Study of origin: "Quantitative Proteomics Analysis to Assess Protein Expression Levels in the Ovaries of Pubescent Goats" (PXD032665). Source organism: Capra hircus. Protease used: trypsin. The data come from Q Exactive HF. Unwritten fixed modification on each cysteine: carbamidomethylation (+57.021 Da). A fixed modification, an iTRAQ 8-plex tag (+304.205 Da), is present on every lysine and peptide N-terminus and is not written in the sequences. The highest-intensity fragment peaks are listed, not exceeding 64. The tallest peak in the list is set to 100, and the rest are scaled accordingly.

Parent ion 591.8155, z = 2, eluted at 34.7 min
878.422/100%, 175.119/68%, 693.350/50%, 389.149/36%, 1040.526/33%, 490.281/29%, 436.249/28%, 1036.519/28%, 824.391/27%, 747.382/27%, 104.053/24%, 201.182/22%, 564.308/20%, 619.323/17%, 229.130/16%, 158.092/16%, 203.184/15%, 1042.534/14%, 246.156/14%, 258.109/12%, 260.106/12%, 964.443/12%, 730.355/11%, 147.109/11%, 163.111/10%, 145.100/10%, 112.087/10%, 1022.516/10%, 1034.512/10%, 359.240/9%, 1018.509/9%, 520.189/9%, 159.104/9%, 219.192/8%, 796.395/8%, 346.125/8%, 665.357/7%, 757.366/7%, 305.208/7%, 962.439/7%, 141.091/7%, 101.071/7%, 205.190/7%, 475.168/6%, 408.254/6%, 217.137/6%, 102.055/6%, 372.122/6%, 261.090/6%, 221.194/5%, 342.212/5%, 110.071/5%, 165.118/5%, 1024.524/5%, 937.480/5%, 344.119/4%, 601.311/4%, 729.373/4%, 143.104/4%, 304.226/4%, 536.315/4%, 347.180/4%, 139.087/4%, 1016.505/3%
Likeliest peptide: MQEMIAR
Probability: 99%
Modifications: only the fixed ones | Molecular formula: C42[13C]7H87N14[15N]O14S2 | Mass error: -3.3 ppm | Explained intensity: 53% | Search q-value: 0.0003 | Protein: Septin (SEPTIN2, A0A452G8J5) | Position in protein: 332-338 | Organism: Capra hircus | Neutral mass: 1181.616 Da
Peak identities: 101.071 -> immonium Q | 102.055 -> immonium E | 104.053 -> immonium M | 112.087 -> immonium R-NH3 | 158.092 -> y(1)-NH3 | 175.119 -> y(1) | 229.130 -> y(2)-NH3 | 246.156 -> y(2) | 258.109 -> internal-QE | 261.090 -> internal-EM | 342.212 -> y(3)-NH3 | 359.240 -> y(3) | 389.149 -> internal-QEM | 408.254 -> a(1) | 436.249 -> b(1) | 490.281 -> y(4) | 536.315 -> a(2) | 564.308 -> b(2) | 601.311 -> y(5)-H2O | 619.323 -> y(5) | 665.357 -> a(3) | 693.350 -> b(3) | 729.373 -> y(6)-H2O | 730.355 -> y(6)-NH3 | 747.382 -> y(6) | 796.395 -> a(4) | 824.391 -> b(4) | 937.480 -> b(5)